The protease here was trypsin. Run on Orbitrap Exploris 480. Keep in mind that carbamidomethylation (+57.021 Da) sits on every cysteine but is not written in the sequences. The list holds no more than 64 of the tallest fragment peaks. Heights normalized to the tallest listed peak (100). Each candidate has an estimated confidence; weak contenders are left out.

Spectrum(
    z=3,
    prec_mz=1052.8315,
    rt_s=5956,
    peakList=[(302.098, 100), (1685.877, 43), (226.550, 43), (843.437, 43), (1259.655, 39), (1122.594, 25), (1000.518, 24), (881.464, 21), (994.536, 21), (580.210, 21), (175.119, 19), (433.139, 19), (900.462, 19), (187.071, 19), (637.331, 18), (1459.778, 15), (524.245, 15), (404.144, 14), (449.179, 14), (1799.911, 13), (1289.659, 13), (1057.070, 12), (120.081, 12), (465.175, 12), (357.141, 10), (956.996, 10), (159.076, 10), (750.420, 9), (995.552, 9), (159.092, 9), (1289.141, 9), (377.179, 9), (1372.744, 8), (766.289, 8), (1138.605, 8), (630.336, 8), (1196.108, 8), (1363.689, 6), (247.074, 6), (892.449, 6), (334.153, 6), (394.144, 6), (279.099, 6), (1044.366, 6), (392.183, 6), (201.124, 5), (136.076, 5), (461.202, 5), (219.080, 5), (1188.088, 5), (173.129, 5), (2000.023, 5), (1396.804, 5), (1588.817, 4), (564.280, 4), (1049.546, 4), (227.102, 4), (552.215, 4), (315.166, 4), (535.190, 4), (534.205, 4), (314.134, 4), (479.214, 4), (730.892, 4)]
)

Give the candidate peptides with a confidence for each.
DADMFWDYLSLNPESIHQIMILFSDR
Estimated confidence: 99%

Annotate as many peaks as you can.
b3 = 302.10; y14 = 1685.88; y14(2+) = 843.44; y10 = 1259.66; y9 = 1122.59; y17(2+) = 1000.52; y7 = 881.46; y8 = 994.54; b5 = 580.21; y1 = 175.12; b4 = 433.14; y15(2+) = 900.46; b2 = 187.07; y5 = 637.33; y12 = 1459.78; y4 = 524.25; int. FWD = 449.18; y15 = 1799.91; y18(2+) = 1057.07; imm(F) = 120.08; int. WDY = 465.18; y16(2+) = 957.00; a2 = 159.08; y6 = 750.42; imm(W) = 159.09; y21(2+) = 1289.14; y3 = 377.18; y11 = 1372.74; b6 = 766.29; y19(2+) = 1138.61; y10(2+) = 630.34; y20(2+) = 1196.11; int. DM = 247.07; int. FW = 334.15; int. DMF = 394.14; int. DY = 279.10; b8 = 1044.37; int. DYL = 392.18; int. LS = 201.12; imm(Y) = 136.08; int. DM-CO = 219.08; int. LS-CO = 173.13; y17 = 2000.02; y13 = 1588.82; int. PESIH = 564.28; int. PE = 227.10; a5 = 552.22; int. SLN = 315.17; int. PES = 314.13; int. DYLS = 479.21